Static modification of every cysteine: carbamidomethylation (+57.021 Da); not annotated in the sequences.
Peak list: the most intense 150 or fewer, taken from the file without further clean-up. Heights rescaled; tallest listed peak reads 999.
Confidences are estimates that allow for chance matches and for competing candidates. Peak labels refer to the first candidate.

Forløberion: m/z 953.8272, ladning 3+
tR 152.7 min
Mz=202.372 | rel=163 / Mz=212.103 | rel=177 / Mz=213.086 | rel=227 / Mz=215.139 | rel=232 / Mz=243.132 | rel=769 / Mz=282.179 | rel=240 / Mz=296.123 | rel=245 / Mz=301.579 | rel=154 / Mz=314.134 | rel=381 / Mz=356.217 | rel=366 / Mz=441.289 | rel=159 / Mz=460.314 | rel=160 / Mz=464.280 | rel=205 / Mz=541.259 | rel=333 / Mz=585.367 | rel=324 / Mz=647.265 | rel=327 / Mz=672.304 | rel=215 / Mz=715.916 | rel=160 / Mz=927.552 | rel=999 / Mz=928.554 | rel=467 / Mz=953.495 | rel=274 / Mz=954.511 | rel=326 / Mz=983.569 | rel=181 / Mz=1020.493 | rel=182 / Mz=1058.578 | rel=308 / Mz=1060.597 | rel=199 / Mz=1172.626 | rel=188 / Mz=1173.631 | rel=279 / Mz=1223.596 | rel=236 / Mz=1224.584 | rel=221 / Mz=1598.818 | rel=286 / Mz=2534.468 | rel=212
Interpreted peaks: int. PD = 213.086; a2 = 215.139; b2 = 243.132; int. PDT-H2O = 296.123; int. PDT = 314.134; b3 = 356.217; y4 = 460.314; y9²⁺ = 464.280; int. PDTLN = 541.259; int. PDTLNM = 672.304; y9 = 927.552; y9 isotope = 928.554; b9 = 1020.493; y10 = 1058.578; y11 = 1172.626; y15 = 1598.818
Candidate sequences:
1. LELIGDDYTLQPDTLNMPAVAETLVK (very likely)
Modified residues: none | Formula: C127H207N29O43S | Monoisotopic mass: 2858.4623 Da | Mass error: -0.9 ppm | Share of listed intensity explained: 61% | Backbone bonds with an ion: 8 of 25 | Order not shown by the fragments: L1-E2, I4-T9, L10-Q11, P12-L15, P18-E22, T23-K26

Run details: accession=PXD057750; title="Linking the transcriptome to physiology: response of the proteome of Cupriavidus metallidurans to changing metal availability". organism=Cupriavidus metallidurans CH34. Sample conditions: medium: Tris-buffered mineral salt medium with sodium gluconate. Digestion was done with trypsin. MS2 spectra: HCD, acquired on Orbitrap Exploris 480.